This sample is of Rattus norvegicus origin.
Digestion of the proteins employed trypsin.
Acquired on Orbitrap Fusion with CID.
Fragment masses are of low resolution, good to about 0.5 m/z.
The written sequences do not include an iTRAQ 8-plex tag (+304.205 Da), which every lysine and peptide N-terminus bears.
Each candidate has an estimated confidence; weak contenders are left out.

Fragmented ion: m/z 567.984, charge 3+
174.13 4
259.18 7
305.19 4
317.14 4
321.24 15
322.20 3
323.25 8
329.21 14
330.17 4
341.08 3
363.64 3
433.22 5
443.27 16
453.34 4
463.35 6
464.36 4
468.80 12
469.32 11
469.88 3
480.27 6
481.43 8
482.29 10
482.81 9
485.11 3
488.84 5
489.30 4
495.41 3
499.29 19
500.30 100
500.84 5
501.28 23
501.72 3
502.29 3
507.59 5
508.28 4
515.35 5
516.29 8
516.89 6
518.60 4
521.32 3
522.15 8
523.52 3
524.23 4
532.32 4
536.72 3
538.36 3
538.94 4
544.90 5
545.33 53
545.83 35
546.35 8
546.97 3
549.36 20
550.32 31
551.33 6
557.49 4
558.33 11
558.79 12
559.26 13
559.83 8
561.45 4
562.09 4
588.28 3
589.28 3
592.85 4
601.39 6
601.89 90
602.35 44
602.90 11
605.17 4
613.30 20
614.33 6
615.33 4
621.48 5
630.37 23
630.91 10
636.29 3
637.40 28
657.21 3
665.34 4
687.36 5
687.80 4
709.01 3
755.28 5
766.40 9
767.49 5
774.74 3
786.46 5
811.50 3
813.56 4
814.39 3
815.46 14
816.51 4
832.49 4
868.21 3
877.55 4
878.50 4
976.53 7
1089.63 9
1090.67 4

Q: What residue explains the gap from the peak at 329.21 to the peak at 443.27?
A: gap=114.06; residue=asparagine (N); residue mass=114.04

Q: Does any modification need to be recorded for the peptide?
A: No.

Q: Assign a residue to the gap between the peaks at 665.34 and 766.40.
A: For a gap of 101.06, the match is threonine (T), with residue mass 101.05.

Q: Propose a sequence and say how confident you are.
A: SSWTPLLLGNPGR
Est. probability: 0.99

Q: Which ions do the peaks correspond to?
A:
- y3, 329.21
- y4, 443.27
- y9 2+, 468.80
- y5-H2O, 482.29
- y5, 500.30
- b7 2+, 545.33
- b8 2+, 601.89
- y6, 613.30
- y6 13C, 614.33
- b9 2+, 630.37
- a3, 637.40
- b3, 665.34
- b4, 766.40
- b4 13C, 767.49
- b6, 976.53
- b7, 1089.63
- b7 13C, 1090.67

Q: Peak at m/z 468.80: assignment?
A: The peak at m/z 468.80 comes from y9 2+, that is, the last 9 residues (PLLLGNPGR), charge 2+.

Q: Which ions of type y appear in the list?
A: y3, y4, y5, y6 and y9.

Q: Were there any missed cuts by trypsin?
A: None present.

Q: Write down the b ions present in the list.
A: b3, b4, b6, b7, b8 and b9.